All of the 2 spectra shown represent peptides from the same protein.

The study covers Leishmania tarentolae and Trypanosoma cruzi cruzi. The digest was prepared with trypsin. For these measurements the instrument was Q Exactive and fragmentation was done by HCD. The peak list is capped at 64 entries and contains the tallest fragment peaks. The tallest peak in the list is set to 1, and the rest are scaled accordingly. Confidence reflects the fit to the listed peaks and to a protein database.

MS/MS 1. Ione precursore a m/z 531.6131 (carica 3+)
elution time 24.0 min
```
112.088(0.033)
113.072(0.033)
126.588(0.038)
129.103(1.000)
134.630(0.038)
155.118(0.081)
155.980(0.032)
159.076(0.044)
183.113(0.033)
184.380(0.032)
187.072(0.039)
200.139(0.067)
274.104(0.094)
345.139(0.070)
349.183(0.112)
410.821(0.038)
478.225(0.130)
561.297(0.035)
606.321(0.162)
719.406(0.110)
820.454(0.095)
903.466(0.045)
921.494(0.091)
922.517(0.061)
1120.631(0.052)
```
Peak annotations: y5+ at 606.321, y4+ at 478.225, y3+ at 349.183, y6+ at 719.406, y7+ at 820.454, int(SGE) at 274.104, y8+ at 921.494, int(ASGE) at 345.139, b2+ at 200.139, b2-NH3+ at 183.113, immonium R-NH3 at 112.088
Top hit: KASGEAQTTLKESSR
Reliability: 0.99

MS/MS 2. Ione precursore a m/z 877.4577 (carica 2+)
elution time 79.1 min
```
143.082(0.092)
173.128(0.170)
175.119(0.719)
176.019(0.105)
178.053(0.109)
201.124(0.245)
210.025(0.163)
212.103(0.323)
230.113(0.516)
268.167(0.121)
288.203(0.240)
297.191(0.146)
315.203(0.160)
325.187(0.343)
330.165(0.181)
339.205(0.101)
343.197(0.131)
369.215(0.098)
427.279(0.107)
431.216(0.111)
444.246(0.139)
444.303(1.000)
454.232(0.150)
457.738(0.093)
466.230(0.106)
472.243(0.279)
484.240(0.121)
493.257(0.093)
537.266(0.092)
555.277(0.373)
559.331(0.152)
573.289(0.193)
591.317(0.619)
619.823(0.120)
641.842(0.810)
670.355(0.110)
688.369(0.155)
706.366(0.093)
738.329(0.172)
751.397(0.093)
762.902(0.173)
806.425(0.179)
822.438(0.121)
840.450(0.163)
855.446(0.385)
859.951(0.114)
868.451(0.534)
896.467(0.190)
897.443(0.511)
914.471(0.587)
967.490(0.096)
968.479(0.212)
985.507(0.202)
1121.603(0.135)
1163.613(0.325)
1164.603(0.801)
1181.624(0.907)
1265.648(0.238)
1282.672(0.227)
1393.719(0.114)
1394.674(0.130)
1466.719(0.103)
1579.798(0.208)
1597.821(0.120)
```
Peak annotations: y3+ at 444.303, y10+ at 1181.624, y11++ at 641.842, y10-NH3+ at 1164.603, y1+ at 175.119, y10++ at 591.317, y7+ at 914.471, prec-H2O++ at 868.451, b3+ at 230.113, y7-NH3+ at 897.443, b6-H2O+ at 555.277, b4-H2O+ at 325.187, y10-H2O+ at 1163.613, b3-H2O+ at 212.103, b5+ at 472.243, int(SL) at 201.124, y2+ at 288.203, y11-NH3+ at 1265.648, y11+ at 1282.672, y8-NH3+ at 968.479, b15+ at 1579.798, y8+ at 985.507, b6+ at 573.289, y7-H2O+ at 896.467, int(SLE) at 330.165, y14++ at 806.425, y13++ at 762.902, int(SL-CO) at 173.128, b9+ at 840.450, a4+ at 315.203, y5+ at 688.369, y4+ at 559.331, b5-H2O+ at 454.232, a5+ at 444.246, b4+ at 343.197, y12-NH3+ at 1394.674, b9-H2O+ at 822.438, int(PVA) at 268.167, y12-H2O+ at 1393.719, int(SLET) at 431.216, y5-H2O+ at 670.355, y3-NH3+ at 427.279, b14+ at 1466.719, int(TPVA) at 369.215, y8-H2O+ at 967.490, b8-H2O+ at 751.397, y12++ at 706.366, y8++ at 493.257, b2+ at 143.082
Top hit: AASLETPVAPEEDRLR
Reliability: 0.99

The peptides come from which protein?
Uncharacterized protein (LtaPh_2009600, A0A640KKF8, Leishmania tarentolae).

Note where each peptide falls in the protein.
KASGEAQTTLKESSR (635-649), AASLETPVAPEEDRLR (650-665).

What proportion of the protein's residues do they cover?
The peptides cover 31 of the 713 residues, i.e. 4%.